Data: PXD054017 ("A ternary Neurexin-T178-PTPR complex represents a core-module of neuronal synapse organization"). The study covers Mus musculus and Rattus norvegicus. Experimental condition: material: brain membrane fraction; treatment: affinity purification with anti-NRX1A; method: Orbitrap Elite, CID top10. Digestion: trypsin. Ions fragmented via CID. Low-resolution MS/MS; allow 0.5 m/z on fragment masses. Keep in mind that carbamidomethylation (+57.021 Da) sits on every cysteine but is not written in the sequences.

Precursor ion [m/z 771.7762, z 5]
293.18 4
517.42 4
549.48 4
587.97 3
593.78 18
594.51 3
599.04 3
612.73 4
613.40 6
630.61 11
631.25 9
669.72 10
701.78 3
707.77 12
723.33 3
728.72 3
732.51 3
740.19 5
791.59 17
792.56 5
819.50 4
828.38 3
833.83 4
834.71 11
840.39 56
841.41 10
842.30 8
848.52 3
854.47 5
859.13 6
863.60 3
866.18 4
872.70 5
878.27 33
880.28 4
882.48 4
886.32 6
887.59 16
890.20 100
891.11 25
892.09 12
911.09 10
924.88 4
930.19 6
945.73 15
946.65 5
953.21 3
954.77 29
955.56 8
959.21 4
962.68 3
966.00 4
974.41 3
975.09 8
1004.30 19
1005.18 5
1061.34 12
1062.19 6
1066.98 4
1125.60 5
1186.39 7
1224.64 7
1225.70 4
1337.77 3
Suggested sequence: YEISPDKEYVLFSYNVEPVYQHSHTGYYVLSK 0.90
Modified residues: none
Formula: C181H256N40O54
Calculated monoisotopic mass: 3853.8516 Da
Precursor mass error: -1.8 ppm
Bond coverage: 8 of 31
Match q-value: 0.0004
Neutral mass: 3853.845 Da
Residues the ladder does not order: Y1-E2, I3-Y9, F12-Y14, P18-K32
What each peak is: y15^2 (890.20) | y16^2 (954.77) | y17^2 (1004.30) | y18^2 (1061.34) | y18^3 (707.77) | y21^3 (840.39) | y23^3 (911.09) | b2 (293.18) | b9 (1125.60) | b10 (1224.64) | b11 (1337.77) | b16^2 (974.41) | y16-18^2 (945.73) | b11^2 or y17^3 (669.72) | b10 isotope (1225.70)